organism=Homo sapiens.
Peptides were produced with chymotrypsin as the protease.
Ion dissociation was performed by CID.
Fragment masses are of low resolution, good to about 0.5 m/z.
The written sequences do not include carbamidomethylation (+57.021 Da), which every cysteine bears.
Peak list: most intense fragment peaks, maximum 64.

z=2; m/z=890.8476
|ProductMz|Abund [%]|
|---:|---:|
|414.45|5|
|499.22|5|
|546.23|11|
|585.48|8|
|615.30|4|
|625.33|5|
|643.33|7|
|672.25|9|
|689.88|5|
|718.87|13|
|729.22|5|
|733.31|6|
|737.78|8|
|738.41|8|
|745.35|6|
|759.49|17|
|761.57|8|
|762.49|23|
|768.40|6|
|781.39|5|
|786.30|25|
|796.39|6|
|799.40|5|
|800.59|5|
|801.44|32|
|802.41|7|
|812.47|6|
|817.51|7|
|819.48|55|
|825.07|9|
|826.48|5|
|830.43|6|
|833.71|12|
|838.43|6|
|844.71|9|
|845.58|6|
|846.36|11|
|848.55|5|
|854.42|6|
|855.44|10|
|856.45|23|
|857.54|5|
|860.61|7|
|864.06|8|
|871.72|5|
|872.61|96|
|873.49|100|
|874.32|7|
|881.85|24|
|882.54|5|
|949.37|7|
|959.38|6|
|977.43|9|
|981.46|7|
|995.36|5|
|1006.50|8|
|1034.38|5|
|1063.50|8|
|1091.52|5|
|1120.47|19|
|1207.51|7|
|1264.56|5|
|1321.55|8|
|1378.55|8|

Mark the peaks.
499.22 (b8-H2O+), 546.23 (a9+), 615.30 (y8+), 643.33 (b10-H2O+), 672.25 (y9+), 689.88 (y19++), 729.22 (y10+), 733.31 (y20++), 768.40 (y11-H2O+), 786.30 (y11+), 825.07 (b23++ or y23-H2O++), 833.71 (y23++), 881.85 (parent-H2O++), 949.37 (y12+), 977.43 (b14-H2O+), 995.36 (b14+), 1006.50 (y13+), 1034.38 (b15-H2O+), 1063.50 (y14+), 1091.52 (b16-H2O+), 1120.47 (y15+), 1207.51 (y16+), 1264.56 (y17+), 1321.55 (y18+), 1378.55 (y19+)

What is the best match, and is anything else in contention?
GGGSGSGGGSGGGYGGGSGGGHSGG (99%)

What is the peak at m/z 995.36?
m/z 995.36, ion b14+, the first 14 residues (GGGSGSGGGSGGGY), charge 1+.